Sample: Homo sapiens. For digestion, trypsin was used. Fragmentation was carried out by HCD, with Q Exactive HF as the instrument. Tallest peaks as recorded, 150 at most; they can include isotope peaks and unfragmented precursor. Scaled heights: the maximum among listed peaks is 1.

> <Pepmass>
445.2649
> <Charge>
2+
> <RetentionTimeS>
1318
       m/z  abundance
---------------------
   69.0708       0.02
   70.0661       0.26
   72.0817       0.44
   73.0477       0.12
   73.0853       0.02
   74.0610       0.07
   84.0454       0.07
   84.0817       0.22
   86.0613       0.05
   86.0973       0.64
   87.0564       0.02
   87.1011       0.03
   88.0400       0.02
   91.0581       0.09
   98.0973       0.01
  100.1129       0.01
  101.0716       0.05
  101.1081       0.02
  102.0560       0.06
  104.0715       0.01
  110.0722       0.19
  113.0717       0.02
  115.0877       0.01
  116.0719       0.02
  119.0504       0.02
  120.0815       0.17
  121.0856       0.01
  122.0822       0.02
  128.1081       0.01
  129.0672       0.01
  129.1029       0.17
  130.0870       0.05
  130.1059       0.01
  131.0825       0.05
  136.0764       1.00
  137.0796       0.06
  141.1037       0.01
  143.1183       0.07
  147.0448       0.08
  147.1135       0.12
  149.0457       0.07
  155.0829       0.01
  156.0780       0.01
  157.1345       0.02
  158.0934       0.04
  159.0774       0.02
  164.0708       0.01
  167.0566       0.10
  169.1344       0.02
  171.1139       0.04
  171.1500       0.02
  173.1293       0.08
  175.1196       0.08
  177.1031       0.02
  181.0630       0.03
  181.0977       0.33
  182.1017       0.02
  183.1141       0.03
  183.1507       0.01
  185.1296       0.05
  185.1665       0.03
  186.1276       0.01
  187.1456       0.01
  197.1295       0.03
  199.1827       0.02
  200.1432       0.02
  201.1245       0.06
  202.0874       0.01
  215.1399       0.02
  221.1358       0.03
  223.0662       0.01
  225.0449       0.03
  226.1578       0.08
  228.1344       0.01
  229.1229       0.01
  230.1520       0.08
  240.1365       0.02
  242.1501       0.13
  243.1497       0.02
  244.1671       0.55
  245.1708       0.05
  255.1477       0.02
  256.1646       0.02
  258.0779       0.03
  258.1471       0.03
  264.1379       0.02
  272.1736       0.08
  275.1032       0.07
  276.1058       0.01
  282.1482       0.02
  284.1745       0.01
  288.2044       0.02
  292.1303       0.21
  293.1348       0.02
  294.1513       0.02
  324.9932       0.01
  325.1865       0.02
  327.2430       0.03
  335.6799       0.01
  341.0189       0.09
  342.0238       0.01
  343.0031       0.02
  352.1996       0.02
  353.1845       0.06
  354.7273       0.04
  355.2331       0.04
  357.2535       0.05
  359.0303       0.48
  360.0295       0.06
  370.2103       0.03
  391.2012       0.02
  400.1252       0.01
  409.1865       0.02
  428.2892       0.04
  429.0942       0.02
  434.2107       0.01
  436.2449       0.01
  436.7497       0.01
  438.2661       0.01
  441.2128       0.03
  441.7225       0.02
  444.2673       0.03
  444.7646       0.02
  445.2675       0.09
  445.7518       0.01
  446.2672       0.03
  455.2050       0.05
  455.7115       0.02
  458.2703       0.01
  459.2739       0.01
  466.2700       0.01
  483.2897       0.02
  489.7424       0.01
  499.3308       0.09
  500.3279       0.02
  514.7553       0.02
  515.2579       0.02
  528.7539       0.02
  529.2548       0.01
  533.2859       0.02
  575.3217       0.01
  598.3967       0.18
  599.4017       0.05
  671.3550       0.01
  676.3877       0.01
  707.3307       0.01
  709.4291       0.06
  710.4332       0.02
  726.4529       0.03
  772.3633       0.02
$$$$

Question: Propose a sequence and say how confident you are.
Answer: YQVAALPK (confident)

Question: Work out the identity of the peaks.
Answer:
70.0661  imm. P
72.0817  imm. V
73.0853  imm. V isotope
84.0454  imm. Q-NH3
84.0817  imm. K-NH3
86.0973  imm. L/I
87.1011  imm. L/I isotope
101.0716  imm. Q
101.1081  imm. K
129.1029  y1-H2O
130.0870  y1-NH3
130.1059  y1-H2O isotope
136.0764  imm. Y
137.0796  imm. Y isotope
143.1183  internal VA-CO
147.1135  y1
157.1345  internal AL-CO
171.1139  internal VA
185.1296  internal AL
226.1578  y2-H2O
228.1344  internal QV
242.1501  internal VAA
244.1671  y2
245.1708  y2 isotope
264.1379  a2
275.1032  b2-NH3
276.1058  b2-NH3 isotope
292.1303  b2
293.1348  b2 isotope
355.2331  internal VAAL
357.2535  y3
370.2103  internal QVAA
391.2012  b3
428.2892  y4
436.7497  precursor-NH3++
499.3308  y5
598.3967  y6
599.4017  y6 isotope
709.4291  y7-NH3
710.4332  y7-NH3 isotope
726.4529  y7

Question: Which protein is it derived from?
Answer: 2-iminobutanoate/2-iminopropanoate deaminase (RIDA, P52758), residues 110 to 117.

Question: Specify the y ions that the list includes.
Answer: y1, y2, y3, y4, y5, y6 and y7.

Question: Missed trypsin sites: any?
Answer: None.